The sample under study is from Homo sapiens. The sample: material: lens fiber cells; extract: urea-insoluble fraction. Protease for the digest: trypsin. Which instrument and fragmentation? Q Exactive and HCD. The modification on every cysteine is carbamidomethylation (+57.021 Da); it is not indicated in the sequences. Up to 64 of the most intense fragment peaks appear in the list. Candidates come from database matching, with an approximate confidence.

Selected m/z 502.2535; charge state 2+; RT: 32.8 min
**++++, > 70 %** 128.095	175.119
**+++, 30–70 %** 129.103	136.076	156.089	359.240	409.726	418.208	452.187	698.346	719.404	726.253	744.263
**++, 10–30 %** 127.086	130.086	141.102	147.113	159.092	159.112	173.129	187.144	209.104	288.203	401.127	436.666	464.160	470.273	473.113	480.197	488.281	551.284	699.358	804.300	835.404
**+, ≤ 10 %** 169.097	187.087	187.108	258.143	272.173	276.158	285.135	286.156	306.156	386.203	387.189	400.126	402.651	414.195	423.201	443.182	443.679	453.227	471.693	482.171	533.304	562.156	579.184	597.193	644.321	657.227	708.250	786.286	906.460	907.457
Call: PAHFFQEK
Probability: 0.99
Mods: none
Chemical formula: C48H66N12O12
Calculated mass: 1002.4923 Da
Bonds covered: 6 of 7
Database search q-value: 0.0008
Termini: one end was not made by the enzyme
Order taken from the database: F5-Q6
Peaks accounted for: y1-H2O = 129.103, y1-NH3 = 130.086, a2 = 141.102, y1 = 147.113, b2 = 169.097, y2-H2O = 258.143, y2 = 276.158, b3 = 306.156, y3-H2O = 386.203, y3-NH3 = 387.189, y6++ = 418.208, b4 = 453.227, y4 = 551.284, y5 = 698.346, y6 = 835.404, y7 = 906.460, y7 iso1 = 907.457